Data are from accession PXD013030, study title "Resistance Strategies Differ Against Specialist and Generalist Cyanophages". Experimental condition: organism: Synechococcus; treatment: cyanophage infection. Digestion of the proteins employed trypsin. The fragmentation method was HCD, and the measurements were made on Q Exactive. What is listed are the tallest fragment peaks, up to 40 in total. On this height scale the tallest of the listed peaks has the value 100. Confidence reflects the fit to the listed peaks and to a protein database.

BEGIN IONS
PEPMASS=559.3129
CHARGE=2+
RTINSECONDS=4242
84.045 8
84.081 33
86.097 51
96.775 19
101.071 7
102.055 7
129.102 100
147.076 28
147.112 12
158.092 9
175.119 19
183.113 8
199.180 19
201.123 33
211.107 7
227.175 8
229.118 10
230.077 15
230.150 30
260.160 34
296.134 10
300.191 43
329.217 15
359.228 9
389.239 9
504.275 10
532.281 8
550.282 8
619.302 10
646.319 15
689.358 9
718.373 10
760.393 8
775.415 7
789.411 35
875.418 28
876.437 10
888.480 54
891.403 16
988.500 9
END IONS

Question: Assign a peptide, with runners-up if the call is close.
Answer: TKVAVDSIER
Certainty: 99%
Other candidates: -

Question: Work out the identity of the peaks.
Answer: 888.480 is y8, 86.097 is Imm-L/I, 789.411 is y7, 84.081 is Imm-K-17, 230.150 is b2, 175.119 is y1, 329.217 is b3, 619.302 is y5, 504.275 is y4, 718.373 is y6, 158.092 is y1-17, 84.045 is Imm-E-18, 102.055 is Imm-E